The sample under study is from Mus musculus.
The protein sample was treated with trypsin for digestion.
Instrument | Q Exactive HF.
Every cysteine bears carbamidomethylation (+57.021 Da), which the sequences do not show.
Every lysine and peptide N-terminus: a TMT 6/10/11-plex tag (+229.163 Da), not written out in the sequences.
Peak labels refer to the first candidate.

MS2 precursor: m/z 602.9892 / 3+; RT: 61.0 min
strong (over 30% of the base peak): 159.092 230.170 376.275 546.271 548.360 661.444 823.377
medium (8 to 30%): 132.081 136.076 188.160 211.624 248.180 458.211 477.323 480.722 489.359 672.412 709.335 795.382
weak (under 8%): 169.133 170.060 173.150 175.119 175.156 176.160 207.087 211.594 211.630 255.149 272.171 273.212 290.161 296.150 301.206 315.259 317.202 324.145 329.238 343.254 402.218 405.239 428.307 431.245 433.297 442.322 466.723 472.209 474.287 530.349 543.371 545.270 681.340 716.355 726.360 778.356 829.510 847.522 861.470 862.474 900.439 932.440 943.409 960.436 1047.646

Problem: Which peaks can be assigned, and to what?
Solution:
376.275 y(1)
477.323 y(2)
548.360 y(3)
661.444 y(4)
847.522 y(5)
317.202 b(1)
431.245 b(2)
546.271 b(3)
709.335 b(4)
823.377 b(5)
960.436 b(6)
480.722 b(6)²⁺
530.349 y(3)-H2O
829.510 y(5)-H2O
943.409 b(6)-NH3
472.209 b(6)-NH3²⁺
681.340 a(4)
795.382 a(5)
932.440 a(6)
296.150 internal HW-CO
324.145 internal HW
136.076 imm(Y)
159.092 imm(W)
230.170 whole tag

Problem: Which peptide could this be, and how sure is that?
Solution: SNDYNHWLATK (confidence 0.99)